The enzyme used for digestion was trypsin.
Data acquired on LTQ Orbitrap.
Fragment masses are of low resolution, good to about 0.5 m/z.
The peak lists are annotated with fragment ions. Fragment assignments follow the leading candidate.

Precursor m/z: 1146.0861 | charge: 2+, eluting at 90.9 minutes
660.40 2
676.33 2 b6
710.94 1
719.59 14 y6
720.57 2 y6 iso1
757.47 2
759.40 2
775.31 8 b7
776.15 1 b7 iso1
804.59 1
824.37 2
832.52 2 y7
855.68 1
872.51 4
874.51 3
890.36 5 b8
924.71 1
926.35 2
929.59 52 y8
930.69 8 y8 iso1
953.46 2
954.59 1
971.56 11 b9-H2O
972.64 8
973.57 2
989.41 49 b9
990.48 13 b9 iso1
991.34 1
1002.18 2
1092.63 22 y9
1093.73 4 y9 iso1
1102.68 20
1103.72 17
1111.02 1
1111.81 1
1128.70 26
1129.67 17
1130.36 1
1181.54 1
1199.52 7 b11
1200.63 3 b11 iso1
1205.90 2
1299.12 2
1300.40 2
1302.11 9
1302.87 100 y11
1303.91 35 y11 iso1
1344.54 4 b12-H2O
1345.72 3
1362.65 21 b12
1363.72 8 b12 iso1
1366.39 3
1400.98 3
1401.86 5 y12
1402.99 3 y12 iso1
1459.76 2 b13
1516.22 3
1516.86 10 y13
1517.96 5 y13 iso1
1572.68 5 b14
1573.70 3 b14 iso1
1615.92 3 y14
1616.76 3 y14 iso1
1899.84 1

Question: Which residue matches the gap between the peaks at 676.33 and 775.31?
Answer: Spacing 98.98 -> valine (V), residue mass 99.07.

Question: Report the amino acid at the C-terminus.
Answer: Arginine, i.e. R.

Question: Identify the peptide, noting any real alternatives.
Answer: DDFLGQVDVPLYPLPTENPR(+6.02)
Estimated confidence: 99%

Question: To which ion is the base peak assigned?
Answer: The peak at m/z 1302.87 comes from y11, that is, the last 11 residues (PLYPLPTENPR), charge 1+.